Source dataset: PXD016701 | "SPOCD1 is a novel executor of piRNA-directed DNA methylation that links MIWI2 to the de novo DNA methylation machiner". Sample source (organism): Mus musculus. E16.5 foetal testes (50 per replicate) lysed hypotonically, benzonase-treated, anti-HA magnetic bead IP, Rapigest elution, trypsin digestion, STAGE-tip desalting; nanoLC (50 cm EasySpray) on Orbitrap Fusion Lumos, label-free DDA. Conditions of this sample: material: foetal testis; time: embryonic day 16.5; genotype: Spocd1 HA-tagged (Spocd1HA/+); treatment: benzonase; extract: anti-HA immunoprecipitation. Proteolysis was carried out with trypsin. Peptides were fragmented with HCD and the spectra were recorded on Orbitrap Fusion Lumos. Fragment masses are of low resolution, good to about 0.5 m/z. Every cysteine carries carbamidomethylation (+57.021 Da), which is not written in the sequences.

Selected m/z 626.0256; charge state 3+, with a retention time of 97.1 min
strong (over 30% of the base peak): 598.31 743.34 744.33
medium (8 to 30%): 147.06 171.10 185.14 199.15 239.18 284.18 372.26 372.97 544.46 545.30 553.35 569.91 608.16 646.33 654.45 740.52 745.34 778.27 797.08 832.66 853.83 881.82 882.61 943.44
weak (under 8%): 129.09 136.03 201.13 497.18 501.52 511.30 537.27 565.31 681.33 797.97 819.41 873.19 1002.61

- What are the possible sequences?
  LGLLATHLNSLPTEQLR
Confidence in the match: high

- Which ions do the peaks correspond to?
  545.30	y4
646.33	y5
743.34	y6
372.26	y6++
943.44	y8
654.45	y11++
740.52	y13++
797.08	y14++
853.83	y15++
881.82	y16++
171.10	b2
284.18	b3
199.15	b4++
819.41	b8
873.19	y16-H2O++
1002.61	b10-H2O
744.33	y6 iso1